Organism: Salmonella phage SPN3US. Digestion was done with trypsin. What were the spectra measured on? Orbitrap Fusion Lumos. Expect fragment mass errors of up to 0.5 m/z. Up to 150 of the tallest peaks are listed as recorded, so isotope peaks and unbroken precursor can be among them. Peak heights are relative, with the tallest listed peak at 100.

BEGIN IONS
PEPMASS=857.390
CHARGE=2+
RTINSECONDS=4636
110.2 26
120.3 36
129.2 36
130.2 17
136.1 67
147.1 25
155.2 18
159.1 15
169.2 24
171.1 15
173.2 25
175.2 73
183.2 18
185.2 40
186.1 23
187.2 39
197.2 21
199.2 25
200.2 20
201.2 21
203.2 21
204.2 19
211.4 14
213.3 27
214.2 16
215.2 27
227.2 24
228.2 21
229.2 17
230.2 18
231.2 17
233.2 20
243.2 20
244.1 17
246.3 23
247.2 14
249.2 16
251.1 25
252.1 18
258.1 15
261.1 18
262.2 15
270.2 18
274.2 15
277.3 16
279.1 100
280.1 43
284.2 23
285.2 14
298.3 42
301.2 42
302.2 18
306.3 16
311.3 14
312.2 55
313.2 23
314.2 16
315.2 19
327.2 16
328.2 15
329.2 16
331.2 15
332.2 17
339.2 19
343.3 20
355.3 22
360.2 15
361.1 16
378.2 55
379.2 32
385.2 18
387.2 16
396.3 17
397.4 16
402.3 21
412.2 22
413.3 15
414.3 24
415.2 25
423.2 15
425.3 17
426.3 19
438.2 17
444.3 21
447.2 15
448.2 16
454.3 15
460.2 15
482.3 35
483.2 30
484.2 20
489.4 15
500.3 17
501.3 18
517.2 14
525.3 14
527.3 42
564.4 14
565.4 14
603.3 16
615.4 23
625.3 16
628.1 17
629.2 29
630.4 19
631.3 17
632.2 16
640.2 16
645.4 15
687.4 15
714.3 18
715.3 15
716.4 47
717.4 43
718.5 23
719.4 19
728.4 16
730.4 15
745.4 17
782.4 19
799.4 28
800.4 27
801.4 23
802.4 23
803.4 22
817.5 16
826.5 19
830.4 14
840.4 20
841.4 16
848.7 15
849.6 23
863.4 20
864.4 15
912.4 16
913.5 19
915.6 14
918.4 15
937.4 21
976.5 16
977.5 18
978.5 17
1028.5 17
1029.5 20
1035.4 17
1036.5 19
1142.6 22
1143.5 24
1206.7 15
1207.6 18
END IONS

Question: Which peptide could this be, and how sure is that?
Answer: YDVMNDLM(+15.99)SFGIHR
P(correct): 0.85
Competing matches: YDVM(+15.99)NDLMSFGIHR (prob. 0.10)
Too few site-determining ions to place the modification firmly.

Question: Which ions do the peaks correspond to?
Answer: 175.2 -> y1, 312.2 -> y2, 425.3 -> y3, 482.3 -> y4, 716.4 -> y6, 863.4 -> y7, 976.5 -> y8, 279.1 -> b2, 378.2 -> b3, 261.1 -> b2-H2O, 360.2 -> b3-H2O, 251.1 -> a2, 110.2 -> H immonium, 120.3 -> F immonium

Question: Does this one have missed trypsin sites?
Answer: It has none.

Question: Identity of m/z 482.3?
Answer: The peak at m/z 482.3 is y4: the last 4 residues (GIHR), charge 1+.

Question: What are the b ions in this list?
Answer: b2 and b3.

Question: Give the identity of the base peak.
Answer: m/z 279.1 is due to b2, that is, the first 2 residues (YD), charge 1+.